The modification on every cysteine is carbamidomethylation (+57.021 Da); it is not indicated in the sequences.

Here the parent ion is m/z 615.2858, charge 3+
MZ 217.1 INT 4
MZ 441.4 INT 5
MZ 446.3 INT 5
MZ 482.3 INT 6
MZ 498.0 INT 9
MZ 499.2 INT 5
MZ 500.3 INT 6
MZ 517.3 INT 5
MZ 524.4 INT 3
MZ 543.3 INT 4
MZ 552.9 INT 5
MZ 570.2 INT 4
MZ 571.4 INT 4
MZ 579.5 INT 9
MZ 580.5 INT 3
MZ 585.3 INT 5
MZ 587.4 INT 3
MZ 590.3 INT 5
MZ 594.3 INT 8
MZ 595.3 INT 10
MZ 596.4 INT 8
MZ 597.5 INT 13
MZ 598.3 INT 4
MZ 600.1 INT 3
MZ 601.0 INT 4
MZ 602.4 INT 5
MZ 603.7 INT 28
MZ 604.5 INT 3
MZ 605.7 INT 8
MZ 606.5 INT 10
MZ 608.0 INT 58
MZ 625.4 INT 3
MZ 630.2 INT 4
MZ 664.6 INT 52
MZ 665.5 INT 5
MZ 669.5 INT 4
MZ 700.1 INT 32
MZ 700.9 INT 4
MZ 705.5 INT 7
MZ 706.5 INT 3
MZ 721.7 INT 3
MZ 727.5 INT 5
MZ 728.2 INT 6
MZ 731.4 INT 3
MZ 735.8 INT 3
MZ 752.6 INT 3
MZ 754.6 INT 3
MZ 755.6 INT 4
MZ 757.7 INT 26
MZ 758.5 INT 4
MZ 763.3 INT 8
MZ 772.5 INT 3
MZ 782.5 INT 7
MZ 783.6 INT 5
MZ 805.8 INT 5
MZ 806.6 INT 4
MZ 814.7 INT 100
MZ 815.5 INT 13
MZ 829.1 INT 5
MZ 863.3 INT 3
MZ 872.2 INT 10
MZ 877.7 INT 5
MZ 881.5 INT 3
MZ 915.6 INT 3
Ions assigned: 782.5 -> y5, 881.5 -> y6 +V, 498.0 -> y7^2+ +L, 579.5 -> y8^2+ +Y, 608.0 -> y9^2+ +G, 664.6 -> y10^2+ +L, 700.1 -> y11^2+ +A, 757.7 -> y12^2+ +D, 814.7 -> y13^2+ +N, 872.2 -> y14^2+ +D, 217.1 -> b2 +TD, 446.3 -> b4 +ND, 517.3 -> b5 +A, 630.2 -> b6 +L, 783.6 -> y5 isotope
Top hit: TDNDALGYLVYHFCR
P(correct): 99%
Elemental formula: C82H118N22O25S
Theoretical neutral mass: 1842.8359 Da
Precursor error: -0.2 ppm
Explained intensity: 55%
Bond coverage: 10 of 14
Neutral mass: 1842.836 Da
Order not shown by the fragments: Y11-R15

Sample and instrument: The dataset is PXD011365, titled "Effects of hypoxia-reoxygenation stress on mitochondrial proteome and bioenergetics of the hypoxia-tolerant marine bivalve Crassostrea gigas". Organism(s): Magallana gigas. Sample details: material: gill mitochondria; extract: phosphoprotein-enriched mitochondrial proteins. Protein digestion was performed with trypsin. Fragment masses are of low resolution, good to about 0.5 m/z.